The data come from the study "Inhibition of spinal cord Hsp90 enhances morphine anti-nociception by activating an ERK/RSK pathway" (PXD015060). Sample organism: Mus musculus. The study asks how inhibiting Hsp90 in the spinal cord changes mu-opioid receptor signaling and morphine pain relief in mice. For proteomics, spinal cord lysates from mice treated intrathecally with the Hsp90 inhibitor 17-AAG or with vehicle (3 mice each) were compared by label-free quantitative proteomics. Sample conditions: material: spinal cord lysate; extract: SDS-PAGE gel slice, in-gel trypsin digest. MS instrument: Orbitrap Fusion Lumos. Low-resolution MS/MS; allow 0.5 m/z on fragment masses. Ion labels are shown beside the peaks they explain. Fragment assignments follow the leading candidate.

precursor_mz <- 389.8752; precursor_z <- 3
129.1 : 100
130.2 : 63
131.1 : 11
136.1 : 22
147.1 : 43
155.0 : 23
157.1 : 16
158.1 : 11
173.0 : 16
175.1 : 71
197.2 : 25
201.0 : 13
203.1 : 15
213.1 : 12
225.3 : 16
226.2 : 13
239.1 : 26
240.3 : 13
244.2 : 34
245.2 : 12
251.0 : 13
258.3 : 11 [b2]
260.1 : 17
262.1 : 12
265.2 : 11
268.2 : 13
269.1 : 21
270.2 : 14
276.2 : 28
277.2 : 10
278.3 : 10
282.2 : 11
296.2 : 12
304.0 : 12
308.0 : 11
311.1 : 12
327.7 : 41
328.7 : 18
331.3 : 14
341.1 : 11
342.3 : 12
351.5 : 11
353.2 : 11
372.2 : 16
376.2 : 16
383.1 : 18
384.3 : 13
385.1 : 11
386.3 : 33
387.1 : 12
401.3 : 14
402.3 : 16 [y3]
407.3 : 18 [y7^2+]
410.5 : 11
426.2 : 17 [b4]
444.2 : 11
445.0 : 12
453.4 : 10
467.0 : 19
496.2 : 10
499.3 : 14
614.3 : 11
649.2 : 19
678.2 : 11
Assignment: KEPAPENGRK(+42.01)
Match probability: 0.80
Other candidates: K(+42.01)EPAPENGRK 0.10; (+42.01)-KEPAPENGRK 0.05
Neutral mass: 1166.604 Da